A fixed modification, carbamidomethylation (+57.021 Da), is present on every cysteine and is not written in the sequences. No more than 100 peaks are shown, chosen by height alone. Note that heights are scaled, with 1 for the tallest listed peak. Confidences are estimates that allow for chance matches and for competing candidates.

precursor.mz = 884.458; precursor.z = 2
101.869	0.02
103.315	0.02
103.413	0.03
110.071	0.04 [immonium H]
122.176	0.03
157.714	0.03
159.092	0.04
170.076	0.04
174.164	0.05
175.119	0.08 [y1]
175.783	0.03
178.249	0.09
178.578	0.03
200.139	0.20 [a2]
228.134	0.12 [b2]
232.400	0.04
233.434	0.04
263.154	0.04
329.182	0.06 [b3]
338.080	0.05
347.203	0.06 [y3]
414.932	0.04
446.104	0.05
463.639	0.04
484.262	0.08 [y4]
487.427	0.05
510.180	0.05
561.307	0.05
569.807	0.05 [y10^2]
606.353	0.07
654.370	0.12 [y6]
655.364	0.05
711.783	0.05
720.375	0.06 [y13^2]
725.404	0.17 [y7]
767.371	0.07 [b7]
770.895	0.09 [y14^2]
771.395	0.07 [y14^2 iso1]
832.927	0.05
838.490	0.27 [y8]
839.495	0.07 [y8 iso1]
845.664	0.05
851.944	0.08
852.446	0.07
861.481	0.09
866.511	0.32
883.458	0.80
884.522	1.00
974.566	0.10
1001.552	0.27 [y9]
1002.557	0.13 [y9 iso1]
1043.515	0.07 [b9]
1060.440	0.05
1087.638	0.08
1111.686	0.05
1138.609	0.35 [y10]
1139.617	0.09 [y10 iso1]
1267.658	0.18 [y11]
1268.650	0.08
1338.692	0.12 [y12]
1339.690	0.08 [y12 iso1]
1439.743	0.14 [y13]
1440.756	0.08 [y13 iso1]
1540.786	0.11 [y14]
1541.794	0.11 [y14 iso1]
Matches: {"NITTAEHYLAGIHATR": 0.99}
Modifications: none | Bonds covered: 12 of 15 | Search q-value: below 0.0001 | Residues whose order the peaks leave open: N1-I2, G11-I12, A14-T15

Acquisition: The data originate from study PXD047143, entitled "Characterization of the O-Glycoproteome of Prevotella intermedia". Biological source: Prevotella intermedia ATCC 25611 = DSM 20706. Conditions of this sample: strain: ATCC 25611. The sample was digested using trypsin. Spectrometer: Orbitrap Fusion Lumos.